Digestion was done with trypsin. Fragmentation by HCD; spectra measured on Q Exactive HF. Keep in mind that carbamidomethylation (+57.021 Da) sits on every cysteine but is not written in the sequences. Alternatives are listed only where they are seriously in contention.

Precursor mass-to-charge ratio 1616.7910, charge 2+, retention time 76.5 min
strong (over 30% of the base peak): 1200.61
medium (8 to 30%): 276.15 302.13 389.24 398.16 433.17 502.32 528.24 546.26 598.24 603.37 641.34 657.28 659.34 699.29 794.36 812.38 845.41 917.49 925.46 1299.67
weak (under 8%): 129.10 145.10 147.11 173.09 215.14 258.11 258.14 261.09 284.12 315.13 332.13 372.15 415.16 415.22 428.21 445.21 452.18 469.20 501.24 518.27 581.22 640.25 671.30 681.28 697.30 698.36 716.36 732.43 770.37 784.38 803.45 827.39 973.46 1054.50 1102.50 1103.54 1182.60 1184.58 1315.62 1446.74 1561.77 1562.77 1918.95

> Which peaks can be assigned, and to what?
y1 147.11, y2 276.15, y3 389.24, y4 502.32, y5 603.37, y7 803.45, y8 917.49, y11 1200.61, y12 1299.67, y13 1446.74, y14 1561.77, b2 173.09, b3 302.13, b4 433.17, b5 546.26, b6 659.34, b7 716.36, b8 845.41, b9 973.46, b10 1102.50, b12 1315.62, y1-H2O 129.10, y2-H2O 258.14, y11-H2O 1182.60, b3-H2O 284.12, b4-H2O 415.16, b7-H2O 698.36, b8-H2O 827.39, a2 145.10, a5 518.27, int. TL 215.14, int. EQ 258.11, int. EM 261.09, int. GEQ 315.13, int. AEM 332.13, int. QEN 372.15, int. PGEN 398.16, int. AETL 415.22, int. LGEQ 428.21, int. PGENAE 598.24, y14 13C 1562.77

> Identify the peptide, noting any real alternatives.
TAEMLLGEQENVGWIDFVPGENAETLIEK (99%)

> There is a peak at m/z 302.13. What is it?
m/z 302.13 = b3; the first 3 residues (TAE), charge 1+.

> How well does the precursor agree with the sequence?
The calculated m/z equals 1616.7896; accordingly, the error equals +0.9 ppm.

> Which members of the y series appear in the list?
y1, y2, y3, y4, y5, y7, y8, y11, y12, y13 and y14.